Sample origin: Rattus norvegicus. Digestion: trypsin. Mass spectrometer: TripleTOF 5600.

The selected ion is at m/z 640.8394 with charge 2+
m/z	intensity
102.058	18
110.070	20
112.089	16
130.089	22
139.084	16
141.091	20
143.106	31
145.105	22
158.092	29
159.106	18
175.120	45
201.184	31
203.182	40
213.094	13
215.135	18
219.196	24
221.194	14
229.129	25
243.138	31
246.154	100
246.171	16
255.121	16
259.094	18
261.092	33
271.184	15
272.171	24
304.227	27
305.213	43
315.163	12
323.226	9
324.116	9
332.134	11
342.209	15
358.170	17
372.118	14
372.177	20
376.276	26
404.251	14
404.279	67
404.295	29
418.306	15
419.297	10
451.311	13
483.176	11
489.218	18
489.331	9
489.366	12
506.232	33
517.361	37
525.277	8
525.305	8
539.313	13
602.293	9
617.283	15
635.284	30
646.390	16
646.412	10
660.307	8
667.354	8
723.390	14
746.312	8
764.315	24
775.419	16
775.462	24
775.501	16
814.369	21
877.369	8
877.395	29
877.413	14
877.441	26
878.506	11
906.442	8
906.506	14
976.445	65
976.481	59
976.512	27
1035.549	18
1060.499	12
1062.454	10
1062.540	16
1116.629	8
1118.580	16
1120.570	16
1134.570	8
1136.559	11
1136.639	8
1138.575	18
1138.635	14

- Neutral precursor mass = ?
  (m/z − 1.00728) × 2 = 1279.664 Da.

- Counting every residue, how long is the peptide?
  Length: 8 residues.

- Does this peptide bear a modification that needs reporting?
  Yes, modified as follows: an iTRAQ 8-plex tag on the N-terminus.

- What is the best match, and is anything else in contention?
  * (+304.21)-VLEEMEAR - very strong, 99%

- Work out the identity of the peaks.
  112.089 R-NH3 immonium; 158.092 y1-NH3; 175.120 y1; 229.129 y2-NH3; 246.154 y2; 305.213 intact tag; 358.170 y3-NH3; 372.177 int(LEE); 404.279 b1; 489.218 y4-NH3; 489.366 a2; 506.232 y4; 517.361 b2; 617.283 y5-H2O; 635.284 y5; 646.412 b3; 746.312 y6-H2O; 764.315 y6; 775.462 b4; 877.413 y7; 906.506 b5; 1035.549 b6

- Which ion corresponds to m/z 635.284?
  Identity of m/z 635.284: y5 - the last 5 residues (EMEAR), charge 1+.

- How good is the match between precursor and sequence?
  Theoretical m/z = 640.8447, thus error = -8.3 ppm.

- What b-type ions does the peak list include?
  b1, b2, b3, b4, b5 and b6.

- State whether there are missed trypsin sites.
  No, none.